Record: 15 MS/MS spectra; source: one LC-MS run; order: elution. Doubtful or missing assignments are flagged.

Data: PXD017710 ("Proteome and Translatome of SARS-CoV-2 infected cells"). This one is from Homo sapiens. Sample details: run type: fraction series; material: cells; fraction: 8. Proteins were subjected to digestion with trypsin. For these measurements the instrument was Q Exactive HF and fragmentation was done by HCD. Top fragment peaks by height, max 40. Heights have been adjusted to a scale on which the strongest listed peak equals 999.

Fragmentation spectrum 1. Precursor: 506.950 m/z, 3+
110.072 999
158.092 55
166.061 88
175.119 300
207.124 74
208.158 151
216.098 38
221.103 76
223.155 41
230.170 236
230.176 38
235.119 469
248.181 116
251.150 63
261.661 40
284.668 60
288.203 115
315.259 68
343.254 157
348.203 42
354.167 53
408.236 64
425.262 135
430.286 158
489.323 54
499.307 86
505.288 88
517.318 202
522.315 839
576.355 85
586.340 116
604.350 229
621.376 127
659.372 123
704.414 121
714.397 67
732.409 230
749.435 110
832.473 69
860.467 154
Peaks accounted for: 110.072 -> imm. H, 158.092 -> y1-NH3, 175.119 -> y1, 207.124 -> int(HP-CO), 216.098 -> int(SQ), 223.155 -> int(HL-CO), 230.170 -> intact tag, 235.119 -> int(HP), 251.150 -> int(HL), 261.661 -> y4++, 288.203 -> y2, 315.259 -> a1, 343.254 -> b1, 348.203 -> int(PHL), 408.236 -> y3-NH3, 425.262 -> y3, 430.286 -> b2, 489.323 -> a3, 499.307 -> b3-H2O, 505.288 -> y4-NH3, 517.318 -> b3, 522.315 -> y4, 576.355 -> a4, 586.340 -> b4-H2O, 604.350 -> b4, 659.372 -> y5, 704.414 -> a5, 714.397 -> b5-H2O, 732.409 -> b5, 832.473 -> a6, 860.467 -> b6
ID: [TMT6plex]-ISSSQQHPHLR - 99%
Calculated mass: 1517.8266 Da

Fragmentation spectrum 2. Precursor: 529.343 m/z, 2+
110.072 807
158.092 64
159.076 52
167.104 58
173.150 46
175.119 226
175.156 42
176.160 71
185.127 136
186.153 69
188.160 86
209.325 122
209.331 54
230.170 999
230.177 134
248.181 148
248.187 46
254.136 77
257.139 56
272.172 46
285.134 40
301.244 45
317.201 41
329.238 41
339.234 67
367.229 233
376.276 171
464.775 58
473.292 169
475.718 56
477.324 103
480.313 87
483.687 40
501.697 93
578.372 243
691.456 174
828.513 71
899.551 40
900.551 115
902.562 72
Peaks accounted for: no ion series assigned
ID: no peptide assigned

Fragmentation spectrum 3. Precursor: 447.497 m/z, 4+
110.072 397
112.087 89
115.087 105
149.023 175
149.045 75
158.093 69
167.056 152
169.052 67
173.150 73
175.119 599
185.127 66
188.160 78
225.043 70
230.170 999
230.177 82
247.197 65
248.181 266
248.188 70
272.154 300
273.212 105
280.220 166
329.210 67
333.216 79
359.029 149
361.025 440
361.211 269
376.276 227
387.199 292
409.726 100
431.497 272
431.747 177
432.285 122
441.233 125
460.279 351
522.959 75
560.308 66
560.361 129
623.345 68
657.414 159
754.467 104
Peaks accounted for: no ion series assigned
ID: unknown

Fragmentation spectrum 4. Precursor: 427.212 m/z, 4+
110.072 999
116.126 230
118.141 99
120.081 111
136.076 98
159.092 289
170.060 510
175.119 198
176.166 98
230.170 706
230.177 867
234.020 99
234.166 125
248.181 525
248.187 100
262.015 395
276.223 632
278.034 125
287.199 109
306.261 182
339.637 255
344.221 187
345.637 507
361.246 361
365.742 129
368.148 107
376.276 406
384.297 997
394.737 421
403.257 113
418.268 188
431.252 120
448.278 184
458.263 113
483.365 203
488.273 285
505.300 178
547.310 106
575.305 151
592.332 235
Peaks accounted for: no ion series assigned
ID: unidentified

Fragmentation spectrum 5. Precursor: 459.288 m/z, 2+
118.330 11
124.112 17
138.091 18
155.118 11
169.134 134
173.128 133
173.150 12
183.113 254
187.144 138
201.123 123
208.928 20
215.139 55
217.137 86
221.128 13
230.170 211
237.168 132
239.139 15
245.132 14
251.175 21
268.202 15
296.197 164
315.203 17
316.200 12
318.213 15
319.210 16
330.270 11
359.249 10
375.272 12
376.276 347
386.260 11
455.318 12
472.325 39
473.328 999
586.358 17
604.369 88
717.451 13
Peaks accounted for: no ion series assigned
ID: no peptide assigned

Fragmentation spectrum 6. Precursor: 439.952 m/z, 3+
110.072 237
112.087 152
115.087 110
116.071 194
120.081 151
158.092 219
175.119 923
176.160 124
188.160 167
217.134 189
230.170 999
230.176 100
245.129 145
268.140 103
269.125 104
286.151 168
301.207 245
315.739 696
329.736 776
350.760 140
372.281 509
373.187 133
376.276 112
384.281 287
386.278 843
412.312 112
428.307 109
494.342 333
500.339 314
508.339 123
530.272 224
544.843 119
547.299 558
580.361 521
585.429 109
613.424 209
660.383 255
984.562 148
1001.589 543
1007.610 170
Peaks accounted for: 112.087 -> imm. R-NH3, 158.092 -> y1-NH3, 175.119 -> y1, 230.170 -> intact tag, 301.207 -> b1, 329.736 -> b2++, 386.278 -> b3++, 530.272 -> y4-NH3, 547.299 -> y4, 660.383 -> y5
ID: [TMT6plex]-AK[TMT6plex]LERSR - 15% / [TMT6plex]-AK[TMT6plex]ELSRR - 10%

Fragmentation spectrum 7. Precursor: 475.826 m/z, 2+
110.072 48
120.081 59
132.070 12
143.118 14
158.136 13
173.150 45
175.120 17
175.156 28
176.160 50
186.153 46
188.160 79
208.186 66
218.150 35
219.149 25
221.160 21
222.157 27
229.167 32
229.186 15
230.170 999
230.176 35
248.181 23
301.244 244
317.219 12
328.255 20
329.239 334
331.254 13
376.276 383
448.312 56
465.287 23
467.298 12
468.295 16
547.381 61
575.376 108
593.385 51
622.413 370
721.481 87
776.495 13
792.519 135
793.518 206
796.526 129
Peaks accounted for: no ion series assigned
ID: unassigned

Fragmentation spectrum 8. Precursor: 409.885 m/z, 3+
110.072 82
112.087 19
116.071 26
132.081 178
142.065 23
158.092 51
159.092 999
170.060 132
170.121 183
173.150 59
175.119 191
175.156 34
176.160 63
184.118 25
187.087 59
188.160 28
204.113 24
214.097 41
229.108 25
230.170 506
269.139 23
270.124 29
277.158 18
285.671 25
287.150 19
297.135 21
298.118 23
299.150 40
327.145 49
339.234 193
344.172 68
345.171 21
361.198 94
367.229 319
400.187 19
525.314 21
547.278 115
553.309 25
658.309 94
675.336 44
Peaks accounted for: no ion series assigned
ID: no confident match

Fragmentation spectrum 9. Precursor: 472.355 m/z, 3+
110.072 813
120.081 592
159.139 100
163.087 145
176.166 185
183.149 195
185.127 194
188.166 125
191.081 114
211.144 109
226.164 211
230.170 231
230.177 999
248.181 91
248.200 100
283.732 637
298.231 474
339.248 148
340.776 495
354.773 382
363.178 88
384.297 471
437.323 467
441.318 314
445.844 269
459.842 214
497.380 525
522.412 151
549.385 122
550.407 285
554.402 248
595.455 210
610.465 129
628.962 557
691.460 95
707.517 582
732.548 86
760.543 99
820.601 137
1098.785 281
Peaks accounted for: no ion series assigned
ID: unknown

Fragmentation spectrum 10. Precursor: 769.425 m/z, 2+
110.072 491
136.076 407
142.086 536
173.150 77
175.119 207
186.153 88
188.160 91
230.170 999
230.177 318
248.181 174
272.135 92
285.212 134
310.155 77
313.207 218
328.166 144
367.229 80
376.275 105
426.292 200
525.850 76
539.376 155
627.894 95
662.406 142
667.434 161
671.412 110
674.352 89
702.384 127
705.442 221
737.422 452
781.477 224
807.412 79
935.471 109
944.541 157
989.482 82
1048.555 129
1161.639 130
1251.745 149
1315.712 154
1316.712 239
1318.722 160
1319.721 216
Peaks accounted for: 136.076 -> imm. Y, 175.119 -> y1, 230.170 -> intact tag, 272.135 -> y2-NH3, 426.292 -> b2-CH4SO, 539.376 -> b3-CH4SO, 667.434 -> b4-CH4SO, 737.422 -> p-CH4SO++, 781.477 -> b5-CH4SO, 807.412 -> y6, 935.471 -> y7, 944.541 -> b6-CH4SO, 1048.555 -> y8, 1161.639 -> y9
ID: [TMT6plex]-M[Oxidation]LLQNYLQNR - 90%
Calculated mass: 1536.8285 Da

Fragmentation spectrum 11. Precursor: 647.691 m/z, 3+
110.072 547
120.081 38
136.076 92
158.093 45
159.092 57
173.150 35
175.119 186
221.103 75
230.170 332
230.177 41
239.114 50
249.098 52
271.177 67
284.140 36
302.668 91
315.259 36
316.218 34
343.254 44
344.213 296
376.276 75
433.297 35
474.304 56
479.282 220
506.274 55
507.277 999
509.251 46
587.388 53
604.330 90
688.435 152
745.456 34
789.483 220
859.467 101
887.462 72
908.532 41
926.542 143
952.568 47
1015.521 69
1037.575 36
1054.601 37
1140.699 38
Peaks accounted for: 110.072 -> imm. H, 136.076 -> imm. Y, 158.093 -> y1-NH3, 159.092 -> imm. W, 175.119 -> y1, 221.103 -> int(HT-H2O), 230.170 -> intact tag, 239.114 -> int(HT), 271.177 -> y2-NH3, 284.140 -> int(PW), 316.218 -> a1, 344.213 -> b1, 474.304 -> y4, 479.282 -> a2, 507.277 -> b2, 509.251 -> int(PPWQ), 587.388 -> y5, 604.330 -> b3, 688.435 -> y6, 789.483 -> y7, 859.467 -> a5, 887.462 -> b5, 908.532 -> y8-H2O, 926.542 -> y8, 1015.521 -> b6, 1037.575 -> y9-NH3, 1054.601 -> y9
ID: [TMT6plex]-NYPPWQHTTLSVLR - 99%
Calculated mass: 1940.0471 Da

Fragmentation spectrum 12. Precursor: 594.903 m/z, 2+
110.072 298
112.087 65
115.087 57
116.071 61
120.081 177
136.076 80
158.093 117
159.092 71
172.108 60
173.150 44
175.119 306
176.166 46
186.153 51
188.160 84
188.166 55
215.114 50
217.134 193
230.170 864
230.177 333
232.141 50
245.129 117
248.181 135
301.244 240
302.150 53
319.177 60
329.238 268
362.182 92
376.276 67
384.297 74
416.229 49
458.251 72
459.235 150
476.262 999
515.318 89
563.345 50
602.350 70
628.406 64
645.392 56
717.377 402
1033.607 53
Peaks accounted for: no ion series assigned
ID: no reliable match

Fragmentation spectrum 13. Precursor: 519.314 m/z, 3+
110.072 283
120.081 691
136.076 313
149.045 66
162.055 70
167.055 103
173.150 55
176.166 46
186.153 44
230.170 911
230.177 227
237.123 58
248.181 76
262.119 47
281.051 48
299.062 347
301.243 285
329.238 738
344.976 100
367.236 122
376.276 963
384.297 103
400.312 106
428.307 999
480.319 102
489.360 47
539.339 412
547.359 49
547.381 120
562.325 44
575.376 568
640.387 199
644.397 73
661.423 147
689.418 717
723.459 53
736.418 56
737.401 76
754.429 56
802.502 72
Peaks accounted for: 120.081 -> imm. F, 136.076 -> imm. Y, 230.170 -> intact tag, 262.119 -> int(FN), 301.243 -> a1, 329.238 -> b1, 376.276 -> y1, 400.312 -> a2, 428.307 -> b2, 539.339 -> y2, 547.381 -> a3, 575.376 -> b3, 640.387 -> y3, 661.423 -> a4, 689.418 -> b4, 736.418 -> y4-H2O, 737.401 -> y4-NH3, 754.429 -> y4, 802.502 -> b5
ID: [TMT6plex]-VVFNLNTYK[TMT6plex] - 99%
Calculated mass: 1554.9176 Da

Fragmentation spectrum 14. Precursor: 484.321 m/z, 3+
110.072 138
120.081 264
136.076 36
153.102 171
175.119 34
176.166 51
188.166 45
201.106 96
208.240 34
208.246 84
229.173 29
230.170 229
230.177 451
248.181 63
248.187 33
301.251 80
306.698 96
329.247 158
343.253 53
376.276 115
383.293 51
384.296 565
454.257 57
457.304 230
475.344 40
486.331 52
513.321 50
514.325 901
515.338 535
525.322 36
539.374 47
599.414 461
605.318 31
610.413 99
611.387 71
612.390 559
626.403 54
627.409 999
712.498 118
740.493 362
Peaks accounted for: no ion series assigned
ID: no reliable match

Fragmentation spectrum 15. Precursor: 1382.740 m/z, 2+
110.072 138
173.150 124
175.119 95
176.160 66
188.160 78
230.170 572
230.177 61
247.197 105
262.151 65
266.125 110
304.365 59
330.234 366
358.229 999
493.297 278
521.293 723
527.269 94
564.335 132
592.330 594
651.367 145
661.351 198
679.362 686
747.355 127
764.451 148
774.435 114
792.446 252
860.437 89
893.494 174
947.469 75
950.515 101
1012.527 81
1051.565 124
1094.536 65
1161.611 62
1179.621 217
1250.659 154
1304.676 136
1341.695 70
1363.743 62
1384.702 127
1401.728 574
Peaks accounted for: 110.072 -> imm. H, 175.119 -> y1, 230.170 -> intact tag, 262.151 -> y2, 266.125 -> int(HQ), 330.234 -> a1, 358.229 -> b1, 493.297 -> a2, 521.293 -> b2, 527.269 -> y4, 564.335 -> a3, 592.330 -> b3, 651.367 -> a4, 661.351 -> b4-H2O, 679.362 -> b4, 747.355 -> y6, 764.451 -> a5, 774.435 -> b5-H2O, 792.446 -> b5, 860.437 -> y7, 893.494 -> b6, 947.469 -> y8, 950.515 -> b7, 1051.565 -> b8, 1094.536 -> y9, 1161.611 -> b9-H2O, 1179.621 -> b9, 1250.659 -> b10, 1304.676 -> y11, 1363.743 -> b11, 1384.702 -> y12-NH3, 1401.728 -> y12
ID: [TMT6plex]-QYASLTGTQALPPLFSLGYHQSR - 99%
Calculated mass: 2763.4547 Da